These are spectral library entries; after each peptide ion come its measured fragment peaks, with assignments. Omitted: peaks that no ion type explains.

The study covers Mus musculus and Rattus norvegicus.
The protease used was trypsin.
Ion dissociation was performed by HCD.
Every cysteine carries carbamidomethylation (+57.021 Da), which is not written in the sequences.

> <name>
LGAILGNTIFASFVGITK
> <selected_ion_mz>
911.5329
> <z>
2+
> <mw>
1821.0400
mz	Relative intensity	Annotation
120.081	0.11	imm(F)
129.103	0.06	y1-18
130.087	0.03	y1-17
143.119	0.02	a2
147.114	0.08	y1
157.134	0.12	internal AI-28
171.114	0.30	b2
185.129	0.04	internal AI
199.182	0.06	internal IL-28
214.156	0.04	a3
227.177	0.06	internal IL
230.151	0.03	y2-18
242.151	1.00	b3
248.162	0.13	y2
284.199	0.06	internal ILG
285.157	0.03	internal LGN
327.240	0.43	a4
355.236	0.38	b4
361.246	0.03	y3
386.205	0.04	internal LGNT
405.213	0.02	internal ASFV
418.268	0.25	y4
440.326	0.09	a5
468.324	0.03	b5
517.336	0.12	y5
622.362	0.04	b7-17
664.406	0.08	y6
723.404	0.05	b8-17
740.432	0.02	b8
751.440	0.15	y7
822.481	0.12	y8
969.544	0.27	y9
1082.622	0.07	y10
1183.675	0.06	y11
1184.682	0.08	y11 iso1
1297.720	0.04	y12
1298.717	0.06	y12 iso1
1337.718	0.05	y13-17
1354.738	0.13	y13
1467.822	0.07	y14
1468.817	0.12	y14 iso1
Reliability: 99%